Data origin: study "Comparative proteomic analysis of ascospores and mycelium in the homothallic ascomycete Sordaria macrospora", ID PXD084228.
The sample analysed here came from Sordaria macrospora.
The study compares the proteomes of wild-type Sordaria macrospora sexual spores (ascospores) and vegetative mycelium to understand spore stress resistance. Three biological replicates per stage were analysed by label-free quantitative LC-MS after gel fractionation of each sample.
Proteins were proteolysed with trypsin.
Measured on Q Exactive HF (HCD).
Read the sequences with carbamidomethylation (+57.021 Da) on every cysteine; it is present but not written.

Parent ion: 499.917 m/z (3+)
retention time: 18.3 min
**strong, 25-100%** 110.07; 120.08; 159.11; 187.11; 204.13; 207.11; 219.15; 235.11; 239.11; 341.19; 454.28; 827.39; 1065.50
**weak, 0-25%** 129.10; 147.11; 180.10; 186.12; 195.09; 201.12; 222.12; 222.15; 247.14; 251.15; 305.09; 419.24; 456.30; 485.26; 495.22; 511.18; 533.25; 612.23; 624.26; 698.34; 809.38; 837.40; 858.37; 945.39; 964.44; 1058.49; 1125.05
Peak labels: 110.07 is immonium H; 120.08 is immonium F; 129.10 is y1-H2O; 147.11 is y1; 159.11 is a2; 186.12 is y2-H2O; 187.11 is b2; 195.09 is internal HG; 201.12 is internal VT; 204.13 is y2; 207.11 is internal SF-CO; 219.15 is internal FV-CO; 235.11 is internal SF; 239.11 is internal TH; 247.14 is internal FV; 251.15 is internal LH; 341.19 is y3; 454.28 is y4; 495.22 is internal EDLH; 511.18 is internal HEED; 533.25 is y9^2; 698.34 is y6; 809.38 is y7-H2O; 827.39 is y7; 964.44 is y8; 1065.50 is y9
Peptide call: VSFVTHEEDLHGK (confident)
Calculated monoisotopic mass: 1496.7260 Da; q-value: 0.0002; Source protein: phenylalanine--tRNA ligase (SMACR_05125, A0A8S8ZUV8); Species: Sordaria macrospora; Precursor neutral mass: 1496.729 Da; Residues whose order the peaks leave open: V1-S2, F3-V4, E8-D9